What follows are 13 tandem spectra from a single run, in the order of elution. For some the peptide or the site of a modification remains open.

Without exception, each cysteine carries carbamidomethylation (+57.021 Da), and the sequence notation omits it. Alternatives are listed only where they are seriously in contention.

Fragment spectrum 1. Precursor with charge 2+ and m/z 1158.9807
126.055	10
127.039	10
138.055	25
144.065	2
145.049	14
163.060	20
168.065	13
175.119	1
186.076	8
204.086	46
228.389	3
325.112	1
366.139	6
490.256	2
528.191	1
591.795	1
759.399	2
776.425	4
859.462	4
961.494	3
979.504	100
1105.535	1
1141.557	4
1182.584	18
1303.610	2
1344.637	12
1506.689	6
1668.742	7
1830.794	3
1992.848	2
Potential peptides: no reliable match
Measured neutral mass: 2315.947 Da

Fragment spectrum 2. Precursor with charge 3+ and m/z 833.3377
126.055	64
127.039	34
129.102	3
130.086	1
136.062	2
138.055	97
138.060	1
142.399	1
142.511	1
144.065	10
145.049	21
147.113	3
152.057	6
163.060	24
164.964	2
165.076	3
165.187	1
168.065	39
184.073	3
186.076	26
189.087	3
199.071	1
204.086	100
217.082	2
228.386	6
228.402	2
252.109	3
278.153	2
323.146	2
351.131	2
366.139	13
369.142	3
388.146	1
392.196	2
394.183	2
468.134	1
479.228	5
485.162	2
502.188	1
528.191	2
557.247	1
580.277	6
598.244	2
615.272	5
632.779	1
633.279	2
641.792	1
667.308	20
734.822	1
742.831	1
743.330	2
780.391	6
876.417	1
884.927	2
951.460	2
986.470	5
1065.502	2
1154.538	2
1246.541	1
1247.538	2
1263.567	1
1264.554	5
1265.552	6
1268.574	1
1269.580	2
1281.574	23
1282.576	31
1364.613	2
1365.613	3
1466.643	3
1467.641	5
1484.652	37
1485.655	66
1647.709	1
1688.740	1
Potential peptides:
1. DTNGN(HexNAc2Hex5)ISTSNMK 90%
Molecular formula: C95H160N18O57S | Precursor mass error: +0.7 ppm | Backbone bonds with an ion: 10 of 11 | Measured neutral mass: 2496.991 Da
Assigned peaks: 147.113 y1 | 278.153 y2 | 392.196 y3 | 479.228 y4 | 580.277 y5 | 667.308 y6 | 780.391 y7 | 951.460 y9 | 1065.502 y10 | 217.082 b2 | 388.146 b4 | 502.188 b5 | 615.272 b6 | 129.102 y1-H2O | 130.086 y1-NH3 | 876.417 y8-H2O | 199.071 b2-H2O | 485.162 b5-NH3 | 598.244 b6-NH3 | 189.087 a2 | 138.055 HexNAc fragment | 144.065 HexNAc fragment | 168.065 HexNAc-2H2O | 186.076 HexNAc-H2O | 204.086 HexNAc | 366.139 HexHexNAc | 528.191 Hex2HexNAc | 742.831 Y1²⁺ | 1281.574 Y0 | 1484.652 Y1 | 743.330 Y1²⁺ M+1 | 1282.576 Y0 M+1 | 1485.655 Y1 M+1

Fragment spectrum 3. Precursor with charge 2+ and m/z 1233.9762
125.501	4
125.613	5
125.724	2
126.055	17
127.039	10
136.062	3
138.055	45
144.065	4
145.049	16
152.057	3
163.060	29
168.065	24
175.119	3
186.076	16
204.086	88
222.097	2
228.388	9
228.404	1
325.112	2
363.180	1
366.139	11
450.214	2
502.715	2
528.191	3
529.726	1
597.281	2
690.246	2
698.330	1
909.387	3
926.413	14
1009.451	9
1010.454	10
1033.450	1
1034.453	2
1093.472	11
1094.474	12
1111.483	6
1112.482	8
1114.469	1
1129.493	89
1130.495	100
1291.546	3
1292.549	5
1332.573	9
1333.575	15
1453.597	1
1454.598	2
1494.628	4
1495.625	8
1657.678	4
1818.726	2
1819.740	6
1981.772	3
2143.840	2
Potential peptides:
1. N(HexNAc2Hex7)NTFSGMR 90%
Molecular formula: C95H155N15O58S | Precursor mass error: +0.7 ppm | Backbone bonds with an ion: 5 of 7 | Measured neutral mass: 2465.938 Da
Assigned peaks: 175.119 y1 | 363.180 y3 | 450.214 y4 | 597.281 y5 | 698.330 y6 | 138.055 HexNAc fragment | 144.065 HexNAc fragment | 168.065 HexNAc-2H2O | 186.076 HexNAc-H2O | 204.086 HexNAc | 366.139 HexHexNAc | 528.191 Hex2HexNAc | 926.413 Y0 | 1129.493 Y1 | 1332.573 Y2 | 1494.628 Y3 | 1818.726 Y5 | 1130.495 Y1 M+1 | 1333.575 Y2 M+1

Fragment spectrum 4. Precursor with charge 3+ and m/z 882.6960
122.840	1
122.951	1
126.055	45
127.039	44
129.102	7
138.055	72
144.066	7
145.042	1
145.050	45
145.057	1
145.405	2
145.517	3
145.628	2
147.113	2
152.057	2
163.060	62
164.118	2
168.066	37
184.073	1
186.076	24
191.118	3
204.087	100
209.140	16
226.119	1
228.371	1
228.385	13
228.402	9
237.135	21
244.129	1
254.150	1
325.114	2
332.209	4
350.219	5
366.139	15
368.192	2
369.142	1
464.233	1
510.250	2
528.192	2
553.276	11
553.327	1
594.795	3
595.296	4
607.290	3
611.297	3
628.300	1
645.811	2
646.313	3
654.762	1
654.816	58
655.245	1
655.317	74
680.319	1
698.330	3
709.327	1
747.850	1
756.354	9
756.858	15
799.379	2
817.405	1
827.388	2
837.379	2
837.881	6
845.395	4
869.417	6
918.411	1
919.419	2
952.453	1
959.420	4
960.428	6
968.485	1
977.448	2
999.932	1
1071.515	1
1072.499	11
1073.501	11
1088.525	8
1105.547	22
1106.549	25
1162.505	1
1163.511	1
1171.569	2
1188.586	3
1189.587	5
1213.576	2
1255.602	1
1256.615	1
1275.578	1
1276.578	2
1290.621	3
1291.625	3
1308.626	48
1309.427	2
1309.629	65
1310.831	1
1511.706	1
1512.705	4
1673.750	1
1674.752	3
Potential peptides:
1. HVICTSFN(HexNAc2Hex7)K 90%
Molecular formula: C106H172N16O59S | Precursor mass error: -0.4 ppm | Backbone bonds with an ion: 8 of 8 | Measured neutral mass: 2645.066 Da
Assigned peaks: 147.113 y1 | 869.417 y7 | 968.485 y8 | 237.135 b2 | 350.219 b3 | 510.250 b4 | 611.297 b5 | 698.330 b6 | 845.395 b7 | 129.102 y1-H2O | 244.129 y2-NH3 | 332.209 b3-H2O | 680.319 b6-H2O | 827.388 b7-H2O | 209.140 a2 | 817.405 a7 | 138.055 HexNAc fragment | 144.066 HexNAc fragment | 168.066 HexNAc-2H2O | 186.076 HexNAc-H2O | 204.087 HexNAc | 366.139 HexHexNAc | 528.192 Hex2HexNAc | 553.276 Y0²⁺ | 654.816 Y1²⁺ | 756.354 Y2²⁺ | 837.379 Y3²⁺ | 918.411 Y4²⁺ | 1105.547 Y0 | 1308.626 Y1 | 1511.706 Y2 | 1673.750 Y3 | 655.317 Y1²⁺ M+1 | 756.858 Y2²⁺ M+1 | 1106.549 Y0 M+1 | 1309.629 Y1 M+1

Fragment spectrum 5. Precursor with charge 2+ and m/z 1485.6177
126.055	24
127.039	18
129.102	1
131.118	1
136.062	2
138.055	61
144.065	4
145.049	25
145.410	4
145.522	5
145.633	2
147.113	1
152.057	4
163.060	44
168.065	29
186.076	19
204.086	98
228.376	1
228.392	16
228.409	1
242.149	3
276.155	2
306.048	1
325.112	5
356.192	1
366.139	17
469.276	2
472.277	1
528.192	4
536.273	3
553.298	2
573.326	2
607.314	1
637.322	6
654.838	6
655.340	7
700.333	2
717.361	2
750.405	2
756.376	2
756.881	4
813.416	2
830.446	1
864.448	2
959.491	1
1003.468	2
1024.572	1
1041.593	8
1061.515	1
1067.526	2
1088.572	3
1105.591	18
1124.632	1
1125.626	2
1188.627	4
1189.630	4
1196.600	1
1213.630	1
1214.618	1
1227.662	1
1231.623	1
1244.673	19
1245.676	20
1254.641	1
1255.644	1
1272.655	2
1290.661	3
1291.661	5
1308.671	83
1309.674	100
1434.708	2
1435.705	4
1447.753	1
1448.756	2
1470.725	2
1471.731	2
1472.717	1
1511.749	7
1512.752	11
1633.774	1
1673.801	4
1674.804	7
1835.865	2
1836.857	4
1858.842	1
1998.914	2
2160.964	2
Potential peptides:
1. IQN(HexNAc2Hex9)LTM(ox)IEK 90%
Molecular formula: C117H200N14O71S | Precursor mass error: +0.6 ppm | Backbone bonds with an ion: 7 of 8 | Measured neutral mass: 2969.221 Da
Assigned peaks: 147.113 y1 | 276.155 y2 | 536.273 y4 | 637.322 y5 | 750.405 y6 | 864.448 y7 | 242.149 b2 | 356.192 b3 | 469.276 b4 | 717.361 b6 | 830.446 b7 | 959.491 b8 | 129.102 y1-H2O | 472.277 y4-CH4SO | 573.326 y5-CH4SO | 553.298 b5-NH3 | 700.333 b6-NH3 | 813.416 b7-NH3 | 138.055 HexNAc fragment | 144.065 HexNAc fragment | 168.065 HexNAc-2H2O | 186.076 HexNAc-H2O | 204.086 HexNAc | 366.139 HexHexNAc | 528.192 Hex2HexNAc | 654.838 Y1²⁺ | 756.376 Y2²⁺ | 1105.591 Y0 | 1308.671 Y1 | 1511.749 Y2 | 1673.801 Y3 | 1835.865 Y4 | 655.340 Y1²⁺ M+1 | 1309.674 Y1 M+1 | 1512.752 Y2 M+1 | 1674.804 Y3 M+1 | 1836.857 Y4 M+1

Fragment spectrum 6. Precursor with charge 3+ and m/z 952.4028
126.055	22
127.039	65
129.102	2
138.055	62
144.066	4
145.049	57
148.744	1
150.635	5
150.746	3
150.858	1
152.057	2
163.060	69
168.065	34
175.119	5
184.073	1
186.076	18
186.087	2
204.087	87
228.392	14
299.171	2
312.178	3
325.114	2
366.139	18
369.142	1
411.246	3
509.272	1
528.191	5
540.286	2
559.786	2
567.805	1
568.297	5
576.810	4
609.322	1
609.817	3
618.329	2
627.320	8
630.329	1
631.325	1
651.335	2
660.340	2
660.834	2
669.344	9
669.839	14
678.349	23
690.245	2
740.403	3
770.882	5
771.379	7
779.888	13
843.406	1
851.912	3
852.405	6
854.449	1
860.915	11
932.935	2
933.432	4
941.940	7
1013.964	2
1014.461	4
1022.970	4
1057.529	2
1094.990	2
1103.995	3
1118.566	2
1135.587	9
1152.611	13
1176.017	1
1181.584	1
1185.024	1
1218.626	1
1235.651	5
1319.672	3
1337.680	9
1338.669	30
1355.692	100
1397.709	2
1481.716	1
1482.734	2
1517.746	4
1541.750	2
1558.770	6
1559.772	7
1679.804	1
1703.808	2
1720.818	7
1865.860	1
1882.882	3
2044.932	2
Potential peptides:
1. QGIN(HexNAc2Hex8)ISEVHR 90%
Molecular formula: C112H187N19O66 | Precursor mass error: +0.2 ppm | Backbone bonds with an ion: 8 of 9 | Measured neutral mass: 2854.187 Da
Assigned peaks: 175.119 y1 | 312.178 y2 | 411.246 y3 | 540.286 y4 | 627.320 y5 | 740.403 y6 | 854.449 y7 | 186.087 b2 | 299.171 b3 | 509.272 b5-NH3 | 138.055 HexNAc fragment | 144.066 HexNAc fragment | 168.065 HexNAc-2H2O | 186.076 HexNAc-H2O | 204.087 HexNAc | 366.139 HexHexNAc | 528.191 Hex2HexNAc | 576.810 Y0²⁺ | 678.349 Y1²⁺ | 779.888 Y2²⁺ | 860.915 Y3²⁺ | 941.940 Y4²⁺ | 1022.970 Y5²⁺ | 1152.611 Y0 | 1355.692 Y1 | 1558.770 Y2 | 1720.818 Y3 | 1882.882 Y4 | 2044.932 Y5 | 1559.772 Y2 M+1

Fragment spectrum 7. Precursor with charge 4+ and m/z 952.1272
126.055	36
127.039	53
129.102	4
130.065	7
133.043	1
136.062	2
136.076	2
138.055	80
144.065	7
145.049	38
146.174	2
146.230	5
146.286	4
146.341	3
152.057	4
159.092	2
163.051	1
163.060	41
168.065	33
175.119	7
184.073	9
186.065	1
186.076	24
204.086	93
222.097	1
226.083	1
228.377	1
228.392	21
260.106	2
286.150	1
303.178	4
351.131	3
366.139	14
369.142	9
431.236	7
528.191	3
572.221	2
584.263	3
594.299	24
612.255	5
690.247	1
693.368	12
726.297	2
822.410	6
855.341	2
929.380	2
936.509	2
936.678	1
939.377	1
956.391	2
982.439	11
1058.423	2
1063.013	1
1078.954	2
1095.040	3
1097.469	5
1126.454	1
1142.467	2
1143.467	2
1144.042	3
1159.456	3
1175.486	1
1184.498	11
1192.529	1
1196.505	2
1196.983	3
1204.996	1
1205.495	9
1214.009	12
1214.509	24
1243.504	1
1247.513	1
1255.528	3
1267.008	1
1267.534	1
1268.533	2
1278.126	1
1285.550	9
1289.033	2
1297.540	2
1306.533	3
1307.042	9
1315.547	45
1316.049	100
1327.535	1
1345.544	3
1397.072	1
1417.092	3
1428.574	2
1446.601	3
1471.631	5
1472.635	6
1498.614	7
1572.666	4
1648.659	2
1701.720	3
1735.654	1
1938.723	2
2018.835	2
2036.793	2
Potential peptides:
1. VCTNHN(HexNAc2Hex6)ETWTSDCEVYQQR 90%
Molecular formula: C151H233N33O77S2 | Precursor mass error: +0.6 ppm | Backbone bonds with an ion: 15 of 18 | Measured neutral mass: 3804.480 Da
Assigned peaks: 175.119 y1 | 303.178 y2 | 431.236 y3 | 594.299 y4 | 693.368 y5 | 822.410 y6 | 982.439 y7 | 1097.469 y8 | 1184.498 y9 | 1285.550 y10 | 1471.631 y11 | 1572.666 y12 | 1701.720 y13 | 260.106 b2 | 612.255 b5 | 726.297 b6 | 855.341 b7 | 956.391 b8 | 1142.467 b9 | 1243.504 b10 | 286.150 y2-NH3 | 1267.534 y10-H2O | 584.263 a5 | 138.055 HexNAc fragment | 144.065 HexNAc fragment | 168.065 HexNAc-2H2O | 186.076 HexNAc-H2O | 204.086 HexNAc | 366.139 HexHexNAc | 528.191 Hex2HexNAc | 1214.009 Y0²⁺ | 1315.547 Y1²⁺ | 1417.092 Y2²⁺ | 133.043 Imm-C(cam) | 136.076 Imm-Y | 159.092 Imm-W | 1143.467 b9 M+1 | 1214.509 Y0²⁺ M+1 | 1268.533 y10-H2O M+1 | 1316.049 Y1²⁺ M+1 | 1472.635 y11 M+1

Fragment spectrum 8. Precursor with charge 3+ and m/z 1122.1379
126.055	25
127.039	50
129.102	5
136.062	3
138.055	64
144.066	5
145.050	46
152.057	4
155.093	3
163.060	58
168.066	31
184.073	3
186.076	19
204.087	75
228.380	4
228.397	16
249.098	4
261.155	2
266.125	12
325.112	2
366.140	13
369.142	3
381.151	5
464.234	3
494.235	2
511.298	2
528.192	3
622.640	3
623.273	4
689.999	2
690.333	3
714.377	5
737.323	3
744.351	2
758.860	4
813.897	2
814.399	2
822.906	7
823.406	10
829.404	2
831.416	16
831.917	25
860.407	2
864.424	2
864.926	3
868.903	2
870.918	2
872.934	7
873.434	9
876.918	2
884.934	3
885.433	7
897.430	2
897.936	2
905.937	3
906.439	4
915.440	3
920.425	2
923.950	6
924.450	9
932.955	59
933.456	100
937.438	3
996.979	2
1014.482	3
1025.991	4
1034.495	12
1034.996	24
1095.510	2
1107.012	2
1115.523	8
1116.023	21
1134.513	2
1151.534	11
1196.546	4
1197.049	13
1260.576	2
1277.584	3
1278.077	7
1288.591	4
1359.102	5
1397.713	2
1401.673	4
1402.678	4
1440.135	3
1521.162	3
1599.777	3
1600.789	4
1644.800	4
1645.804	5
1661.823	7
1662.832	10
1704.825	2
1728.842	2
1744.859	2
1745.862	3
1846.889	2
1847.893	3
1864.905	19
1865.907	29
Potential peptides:
1. HQDLENSIVDHLN(HexNAc2Hex8)K 90%
Molecular formula: C134H218N24O75 | Precursor mass error: -1.9 ppm | Backbone bonds with an ion: 9 of 13 | Measured neutral mass: 3363.392 Da
Assigned peaks: 261.155 y2 | 511.298 y4 | 266.125 b2 | 381.151 b3 | 494.235 b4 | 623.273 b5 | 737.323 b6 | 937.438 b8 | 1151.534 b10 | 1288.591 b11 | 1401.673 b12 | 129.102 y1-H2O | 249.098 b2-NH3 | 1134.513 b10-NH3 | 138.055 HexNAc fragment | 144.066 HexNAc fragment | 168.066 HexNAc-2H2O | 186.076 HexNAc-H2O | 204.087 HexNAc | 366.140 HexHexNAc | 528.192 Hex2HexNAc | 689.999 Y2³⁺ | 831.416 Y0²⁺ | 932.955 Y1²⁺ | 1034.495 Y2²⁺ | 1115.523 Y3²⁺ | 1196.546 Y4²⁺ | 1277.584 Y5²⁺ | 1661.823 Y0 | 1864.905 Y1 | 690.333 Y2³⁺ M+1 | 831.917 Y0²⁺ M+1 | 933.456 Y1²⁺ M+1 | 1034.996 Y2²⁺ M+1 | 1278.077 Y5²⁺ M+1 | 1402.678 b12 M+1 | 1662.832 Y0 M+1 | 1865.907 Y1 M+1

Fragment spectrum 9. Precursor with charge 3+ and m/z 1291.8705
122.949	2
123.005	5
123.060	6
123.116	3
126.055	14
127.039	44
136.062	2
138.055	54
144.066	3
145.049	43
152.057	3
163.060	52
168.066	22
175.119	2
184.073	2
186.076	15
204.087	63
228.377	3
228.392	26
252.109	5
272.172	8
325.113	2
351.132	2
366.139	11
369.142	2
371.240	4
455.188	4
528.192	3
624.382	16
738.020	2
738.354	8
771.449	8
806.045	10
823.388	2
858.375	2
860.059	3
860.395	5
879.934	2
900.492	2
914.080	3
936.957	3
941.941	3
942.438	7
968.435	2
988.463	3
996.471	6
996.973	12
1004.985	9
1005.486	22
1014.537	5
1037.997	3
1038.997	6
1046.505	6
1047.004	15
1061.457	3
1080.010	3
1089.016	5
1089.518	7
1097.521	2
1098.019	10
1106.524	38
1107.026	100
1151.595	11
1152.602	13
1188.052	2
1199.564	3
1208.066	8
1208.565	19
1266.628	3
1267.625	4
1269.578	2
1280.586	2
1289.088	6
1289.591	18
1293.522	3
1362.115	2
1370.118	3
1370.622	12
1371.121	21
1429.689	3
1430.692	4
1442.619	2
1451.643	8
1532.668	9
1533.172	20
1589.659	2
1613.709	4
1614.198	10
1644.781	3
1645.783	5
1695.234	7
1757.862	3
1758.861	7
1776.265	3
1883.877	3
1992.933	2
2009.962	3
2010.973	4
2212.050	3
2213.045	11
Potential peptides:
1. HN(HexNAc2Hex9)LSQYDHNEFPGVVPR 90%
Molecular formula: C159H245N29O82 | Precursor mass error: +0.1 ppm | Backbone bonds with an ion: 12 of 16 | Measured neutral mass: 3872.590 Da
Assigned peaks: 175.119 y1 | 272.172 y2 | 371.240 y3 | 624.382 y6 | 771.449 y7 | 900.492 y8 | 1014.537 y9 | 1151.595 y10 | 1266.628 y11 | 1429.689 y12 | 1644.781 y14 | 1757.862 y15 | 252.109 b2 | 858.375 b7 | 860.395 b15-H2O²⁺ | 138.055 HexNAc fragment | 144.066 HexNAc fragment | 168.066 HexNAc-2H2O | 186.076 HexNAc-H2O | 204.087 HexNAc | 366.139 HexHexNAc | 528.192 Hex2HexNAc | 738.020 Y1³⁺ | 1004.985 Y0²⁺ | 1106.524 Y1²⁺ | 1208.066 Y2²⁺ | 1289.088 Y3²⁺ | 1370.118 Y4²⁺ | 2212.050 Y1 | 1152.602 y10 M+1 | 1208.565 Y2²⁺ M+1 | 1267.625 y11 M+1 | 1430.692 y12 M+1 | 1645.783 y14 M+1

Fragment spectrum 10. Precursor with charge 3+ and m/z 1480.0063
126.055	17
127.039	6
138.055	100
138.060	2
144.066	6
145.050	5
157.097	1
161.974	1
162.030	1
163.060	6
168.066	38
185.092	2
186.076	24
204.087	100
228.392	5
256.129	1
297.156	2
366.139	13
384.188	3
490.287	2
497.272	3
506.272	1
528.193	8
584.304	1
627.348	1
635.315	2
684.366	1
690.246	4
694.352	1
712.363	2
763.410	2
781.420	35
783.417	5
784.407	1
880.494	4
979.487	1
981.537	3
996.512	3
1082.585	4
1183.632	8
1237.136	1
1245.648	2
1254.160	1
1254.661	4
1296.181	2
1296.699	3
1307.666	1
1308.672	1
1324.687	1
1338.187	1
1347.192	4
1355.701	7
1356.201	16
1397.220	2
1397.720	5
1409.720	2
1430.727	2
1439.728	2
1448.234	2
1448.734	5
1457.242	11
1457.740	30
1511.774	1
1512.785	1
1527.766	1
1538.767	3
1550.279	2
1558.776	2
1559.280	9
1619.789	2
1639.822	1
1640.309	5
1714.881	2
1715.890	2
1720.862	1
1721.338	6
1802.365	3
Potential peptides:
1. SPAQLSQANVTNITTTVPGHTLEK with an N-glycan of about 1931 Da, composition not settled 90%
Measured neutral mass: 4436.997 Da
Assigned peaks: 490.287 y4 | 627.348 y5 | 684.366 y6 | 781.420 y7 | 880.494 y8 | 981.537 y9 | 1082.585 y10 | 1183.632 y11 | 185.092 b2 | 256.129 b3 | 384.188 b4 | 497.272 b5 | 584.304 b6 | 712.363 b7 | 996.512 b10 | 1324.687 b13 | 763.410 y7-H2O | 694.352 b7-H2O | 979.487 b10-NH3 | 1307.666 b13-NH3 | 157.097 a2 | 1296.699 a13 | 138.055 HexNAc fragment | 144.066 HexNAc fragment | 168.066 HexNAc-2H2O | 186.076 HexNAc-H2O | 204.087 HexNAc | 366.139 HexHexNAc | 528.193 Hex2HexNAc | 1254.160 Y0²⁺ | 1355.701 Y1²⁺ | 1457.242 Y2²⁺ | 297.156 int. PAQ | 506.272 int. PGHTL | 635.315 int. PGHTLE | 1254.661 Y0²⁺ M+1 | 1308.672 b13-NH3 M+1 | 1356.201 Y1²⁺ M+1 | 1457.740 Y2²⁺ M+1

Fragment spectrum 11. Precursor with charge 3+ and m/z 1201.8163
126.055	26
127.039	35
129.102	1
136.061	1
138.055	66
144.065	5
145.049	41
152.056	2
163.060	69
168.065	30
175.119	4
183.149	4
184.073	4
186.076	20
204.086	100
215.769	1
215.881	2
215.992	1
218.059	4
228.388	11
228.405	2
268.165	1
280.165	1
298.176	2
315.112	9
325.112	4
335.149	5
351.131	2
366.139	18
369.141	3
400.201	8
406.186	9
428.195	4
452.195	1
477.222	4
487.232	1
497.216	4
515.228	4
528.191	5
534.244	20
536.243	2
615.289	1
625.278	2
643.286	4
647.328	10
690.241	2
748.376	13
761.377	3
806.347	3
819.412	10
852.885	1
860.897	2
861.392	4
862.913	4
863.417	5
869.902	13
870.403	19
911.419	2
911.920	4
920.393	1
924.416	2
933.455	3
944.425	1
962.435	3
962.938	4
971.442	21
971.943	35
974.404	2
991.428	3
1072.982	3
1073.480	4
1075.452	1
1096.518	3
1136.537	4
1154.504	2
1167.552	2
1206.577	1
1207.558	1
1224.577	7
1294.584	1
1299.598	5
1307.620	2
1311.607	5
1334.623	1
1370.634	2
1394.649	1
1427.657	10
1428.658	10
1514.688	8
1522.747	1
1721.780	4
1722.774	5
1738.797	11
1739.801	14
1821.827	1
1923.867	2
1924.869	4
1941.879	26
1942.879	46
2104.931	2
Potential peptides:
1. CGPLSGAYN(HexNAc2Hex9)ATLGAACR 90%
Molecular formula: C141H231N25O79S2 | Precursor mass error: +0.1 ppm | Backbone bonds with an ion: 15 of 16 | Measured neutral mass: 3602.427 Da
Assigned peaks: 175.119 y1 | 335.149 y2 | 406.186 y3 | 477.222 y4 | 534.244 y5 | 647.328 y6 | 748.376 y7 | 819.412 y8 | 933.455 y9 | 1096.518 y10 | 1167.552 y11 | 1224.577 y12 | 1311.607 y13 | 761.377 y15²⁺ | 218.059 b2 | 315.112 b3 | 428.195 b4 | 515.228 b5 | 643.286 b7 | 806.347 b8 | 920.393 b9 | 991.428 b10 | 1206.577 y12-H2O | 1207.558 y12-NH3 | 1294.584 y13-NH3 | 497.216 b5-H2O | 625.278 b7-H2O | 974.404 b10-NH3 | 1075.452 b11-NH3 | 400.201 a4 | 487.232 a5 | 615.289 a7 | 138.055 HexNAc fragment | 144.065 HexNAc fragment | 168.065 HexNAc-2H2O | 186.076 HexNAc-H2O | 204.086 HexNAc | 366.139 HexHexNAc | 528.191 Hex2HexNAc | 869.902 Y0²⁺ | 971.442 Y1²⁺ | 1072.982 Y2²⁺ | 1738.797 Y0 | 1941.879 Y1 | 268.165 int. GPL | 280.165 int. PLS-H2O | 298.176 int. PLS | 870.403 Y0²⁺ M+1 | 971.943 Y1²⁺ M+1 | 1073.480 Y2²⁺ M+1 | 1739.801 Y0 M+1 | 1942.879 Y1 M+1

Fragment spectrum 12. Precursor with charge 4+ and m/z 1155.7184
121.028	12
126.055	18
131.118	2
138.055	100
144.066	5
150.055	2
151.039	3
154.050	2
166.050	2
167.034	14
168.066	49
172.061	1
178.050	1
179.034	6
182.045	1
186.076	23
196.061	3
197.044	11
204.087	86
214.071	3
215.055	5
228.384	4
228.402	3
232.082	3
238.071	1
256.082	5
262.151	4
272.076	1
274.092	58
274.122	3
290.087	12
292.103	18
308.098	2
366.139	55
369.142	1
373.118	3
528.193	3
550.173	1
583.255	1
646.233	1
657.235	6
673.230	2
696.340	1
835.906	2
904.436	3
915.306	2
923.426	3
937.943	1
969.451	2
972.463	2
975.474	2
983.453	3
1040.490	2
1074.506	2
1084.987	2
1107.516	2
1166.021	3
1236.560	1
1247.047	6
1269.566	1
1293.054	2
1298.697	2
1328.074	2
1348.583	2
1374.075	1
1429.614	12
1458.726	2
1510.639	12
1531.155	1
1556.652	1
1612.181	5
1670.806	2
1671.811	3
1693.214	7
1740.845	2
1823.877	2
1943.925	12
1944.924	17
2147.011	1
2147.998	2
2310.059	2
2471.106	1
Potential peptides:
1. LCPDCPLLAPLN(HexNAc5Hex6NeuAc2NeuGc1)DSR picked at isotope +2 90%
Molecular formula: C182H297N29O104S2 | Backbone bonds with an ion: 5 of 14 | Measured neutral mass: 4618.844 Da (M+2 peak)
Assigned peaks: 262.151 y2 | 274.122 b2 | 646.233 b5 | 969.451 b8 | 1040.490 b9 | 138.055 HexNAc fragment | 144.066 HexNAc fragment | 168.066 HexNAc-2H2O | 186.076 HexNAc-H2O | 204.087 HexNAc | 274.092 NeuAc-H2O | 290.087 NeuGc-H2O | 292.103 NeuAc | 308.098 NeuGc | 366.139 HexHexNAc | 528.193 Hex2HexNAc | 657.235 HexHexNAcNeuAc | 972.463 Y1²⁺ | 1740.845 Y0 | 1943.925 Y1 | 2147.011 Y2 | 2471.106 Y4 | 373.118 int. CPD | 583.255 int. PDCPL | 696.340 int. PDCPLL | 1944.924 Y1 M+1 | 2147.998 Y2 M+1

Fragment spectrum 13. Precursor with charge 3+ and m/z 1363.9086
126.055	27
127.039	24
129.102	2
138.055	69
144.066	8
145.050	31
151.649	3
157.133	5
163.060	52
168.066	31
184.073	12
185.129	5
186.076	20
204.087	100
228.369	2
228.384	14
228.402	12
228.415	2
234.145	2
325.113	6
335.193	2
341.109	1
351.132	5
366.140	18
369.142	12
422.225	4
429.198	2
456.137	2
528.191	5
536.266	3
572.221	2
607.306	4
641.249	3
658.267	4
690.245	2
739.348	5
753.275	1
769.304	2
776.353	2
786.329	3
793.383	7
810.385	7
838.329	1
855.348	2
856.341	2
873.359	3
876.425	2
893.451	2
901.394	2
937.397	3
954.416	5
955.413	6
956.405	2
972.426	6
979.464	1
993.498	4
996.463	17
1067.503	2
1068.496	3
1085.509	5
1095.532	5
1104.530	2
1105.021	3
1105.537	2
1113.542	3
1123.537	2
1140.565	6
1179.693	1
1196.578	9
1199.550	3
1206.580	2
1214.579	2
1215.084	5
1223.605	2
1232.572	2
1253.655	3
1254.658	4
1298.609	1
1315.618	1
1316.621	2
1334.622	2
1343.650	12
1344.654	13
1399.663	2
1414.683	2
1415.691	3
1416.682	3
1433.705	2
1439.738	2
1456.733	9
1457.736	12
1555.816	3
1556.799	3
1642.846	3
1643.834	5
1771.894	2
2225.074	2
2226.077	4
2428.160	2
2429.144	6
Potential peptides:
1. ALEDNDQSVIFTVWAN(HexNAc2Hex9)STSK 90%
Molecular formula: C167H265N27O90 | Precursor mass error: +1.2 ppm | Backbone bonds with an ion: 14 of 19 | Measured neutral mass: 4088.704 Da
Assigned peaks: 234.145 y2 | 335.193 y3 | 422.225 y4 | 536.266 y5 | 607.306 y6 | 793.383 y7 | 993.498 y9 | 1140.565 y10 | 1253.655 y11 | 1439.738 y13 | 185.129 b2 | 429.198 b4 | 658.267 b6 | 786.329 b7 | 873.359 b8 | 972.426 b9 | 1085.509 b10 | 1232.572 b11 | 129.102 y1-H2O | 776.353 y7-NH3 | 1123.537 y10-NH3 | 769.304 b7-NH3 | 855.348 b8-H2O | 954.416 b9-H2O | 1067.503 b10-H2O | 1214.579 b11-H2O | 1315.618 b12-H2O | 1414.683 b13-H2O | 157.133 a2 | 138.055 HexNAc fragment | 144.066 HexNAc fragment | 168.066 HexNAc-2H2O | 186.076 HexNAc-H2O | 204.087 HexNAc | 366.140 HexHexNAc | 528.191 Hex2HexNAc | 2225.074 Y0 | 2428.160 Y1 | 955.413 b9-H2O M+1 | 1254.658 y11 M+1 | 1316.621 b12-H2O M+1 | 1415.691 b13-H2O M+1

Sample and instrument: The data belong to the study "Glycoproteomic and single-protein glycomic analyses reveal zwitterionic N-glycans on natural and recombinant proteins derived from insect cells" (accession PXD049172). The study covers Spodoptera frugiperda and Trichoplusia ni. Sample details: strain: Sf9; material: whole cell lysate; medium: IPL-41 medium without additives; time: 4 days; extract: tryptic glycopeptides, IP-HILIC enriched; fraction: IP-HILIC fraction 37. The digestion used trypsin. Recorded on Orbitrap Exploris 480.